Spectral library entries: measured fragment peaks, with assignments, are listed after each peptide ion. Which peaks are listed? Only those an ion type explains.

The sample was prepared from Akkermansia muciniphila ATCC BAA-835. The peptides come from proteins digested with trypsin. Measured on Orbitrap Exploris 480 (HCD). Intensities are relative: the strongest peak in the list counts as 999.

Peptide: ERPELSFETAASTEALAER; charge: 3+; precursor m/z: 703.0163
'102.055','157' <a1>
'120.081','590' <imm(F)>
'173.092','88' <internal TA>
'175.119','192' <y1>
'277.119','82' <internal FE>
'286.150','89' <b2>
'304.162','79' <y2>
'375.199','240' <y3>
'488.283','250' <y4>
'494.741','176' <b8^2>
'536.258','554' <b9-18^2>
'559.321','502' <y5>
'571.777','344' <b10-18^2>
'580.785','123' <b10^2>
'616.300','91' <b11^2>
'625.330','226' <b5>
'688.362','462' <y6>
'694.352','283' <b6-18>
'712.362','406' <b6>
'789.411','536' <y7>
'831.433','97' <a7>
'858.426','87' <y8-18>
'859.430','414' <b7>
'876.442','999' <y8>
'929.470','110' <y9-18>
'947.480','770' <y9>
'988.475','462' <b8>
'1018.520','336' <y10>
'1071.512','250' <b9-18>
'1089.527','212' <b9>
'1119.563','173' <y11>
'1160.564','176' <b10>
'1231.596','146' <b11>
Assignment confidence: 0.98

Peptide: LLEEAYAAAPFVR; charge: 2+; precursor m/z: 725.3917
'102.055','27' <imm(E)>
'120.080','32' <imm(F)>
'136.075','116' <imm(Y)>
'175.119','109' <y1>
'199.180','438' <a2>
'201.087','37' <internal EA>
'215.139','37' <internal LE-28>
'227.175','331' <b2>
'231.098','37' <internal EE-28>
'235.107','27' <internal AY>
'241.082','37' <internal EE-18>
'243.134','106' <internal LE>
'259.092','101' <internal EE>
'306.144','29' <internal AYA>
'312.118','74' <internal EEA-18>
'330.130','166' <internal EEA>
'356.218','121' <b3>
'364.150','32' <internal EAY>
'372.177','95' <internal LEE>
'443.214','131' <internal LEEA>
'457.266','26' <a4>
'485.261','80' <b4>
'493.194','24' <internal EEAY>
'501.282','92' <y4-17>
'518.308','392' <y4>
'528.303','51' <a5>
'556.299','64' <b5>
'572.321','31' <y5-17>
'589.346','369' <y5>
'603.301','23' <y11-18^2>
'660.383','646' <y6>
'731.420','897' <y7>
'894.483','999' <y8>
'965.520','555' <y9>
'1076.552','24' <y10-18>
'1094.562','398' <y10>
'1205.601','51' <y11-18>
'1206.585','25' <y11-17>
'1223.605','452' <y11>
'1336.698','27' <y12>
Assignment confidence: 0.99